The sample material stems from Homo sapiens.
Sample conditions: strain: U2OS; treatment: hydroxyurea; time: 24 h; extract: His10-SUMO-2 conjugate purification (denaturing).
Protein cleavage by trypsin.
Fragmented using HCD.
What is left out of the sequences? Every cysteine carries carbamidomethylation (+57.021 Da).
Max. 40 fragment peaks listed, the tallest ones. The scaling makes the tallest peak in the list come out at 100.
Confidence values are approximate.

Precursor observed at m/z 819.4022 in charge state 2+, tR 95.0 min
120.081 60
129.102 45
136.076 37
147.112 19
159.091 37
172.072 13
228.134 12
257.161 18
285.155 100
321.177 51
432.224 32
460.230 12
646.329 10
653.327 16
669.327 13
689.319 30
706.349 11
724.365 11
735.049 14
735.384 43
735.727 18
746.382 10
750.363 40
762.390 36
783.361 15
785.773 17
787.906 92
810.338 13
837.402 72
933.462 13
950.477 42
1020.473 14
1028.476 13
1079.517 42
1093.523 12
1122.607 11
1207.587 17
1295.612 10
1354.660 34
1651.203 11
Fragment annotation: y1 +K = 147.112, y3 +SS = 321.177, y7 = 750.363, y8 +S = 837.402, y9 +I = 950.477, y10 +E = 1079.517, y11 +Q = 1207.587, y12 +F = 1354.660, y1-H2O = 129.102, y9-NH3 = 933.462, Imm-F = 120.081
Peptide: (ac)-GALFQEISSNDISSK
Probability: 99%
Mods: acetylation on the N-terminus
Monoisotopic mass: 1636.7944 Da
Error: -2.8 ppm
Share of listed intensity explained: 39%
Backbone bonds with an ion: 8 of 14
Protein: DNA repair endonuclease XPF (ERCC4, Q92889)
Position in protein: 773-787
Protein's organism: Homo sapiens